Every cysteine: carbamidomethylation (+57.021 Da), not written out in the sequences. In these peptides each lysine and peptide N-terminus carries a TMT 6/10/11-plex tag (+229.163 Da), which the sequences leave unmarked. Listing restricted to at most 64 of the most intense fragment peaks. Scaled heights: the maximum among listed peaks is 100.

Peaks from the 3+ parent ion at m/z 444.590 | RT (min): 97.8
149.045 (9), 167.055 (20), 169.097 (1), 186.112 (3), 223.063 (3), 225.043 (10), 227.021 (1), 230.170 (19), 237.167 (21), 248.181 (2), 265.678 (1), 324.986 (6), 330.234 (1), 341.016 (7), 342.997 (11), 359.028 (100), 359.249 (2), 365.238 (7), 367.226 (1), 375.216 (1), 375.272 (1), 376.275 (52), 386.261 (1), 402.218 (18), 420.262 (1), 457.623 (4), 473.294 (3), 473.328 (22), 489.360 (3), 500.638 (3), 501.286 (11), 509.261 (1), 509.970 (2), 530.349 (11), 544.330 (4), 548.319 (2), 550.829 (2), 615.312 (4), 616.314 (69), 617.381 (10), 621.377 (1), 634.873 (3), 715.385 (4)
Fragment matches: 376.275 (y1 +K) | 473.328 (y2 +P) | 237.167 (y2++) | 530.349 (y3 +G) | 265.678 (y3++) | 617.381 (y4 +S) | 402.218 (b2 +GD) | 501.286 (b3 +V) | 616.314 (b4 +D) | 715.385 (b5 +V) | 359.249 (y1-NH3) | 473.294 (a3) | 230.170 (whole tag)
Peptide call: GDVDVSGPK, confident, 99%
Elemental formula: C52[13C]8H100N12[15N]2O19
Explained intensity: 53%
Bond coverage: 7 of 8
Source protein: Neuroblast differentiation-associated protein AHNAK (AHNAK, Q09666)
Location: 3309-3317
Precursor neutral mass: 1330.748 Da
Stretches of unproven order: G1-D2

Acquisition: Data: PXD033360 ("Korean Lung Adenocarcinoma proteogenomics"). The sample is from Homo sapiens. Experimental condition: material: lung tissue; clinical group: never-smoker lung adenocarcinoma without EGFR or ALK alteration; extract: tryptic peptides, high-pH reversed-phase fraction, global proteome; fraction: 3. The proteins were cleaved with trypsin. Acquisition details: instrument Q Exactive, fragmentation HCD.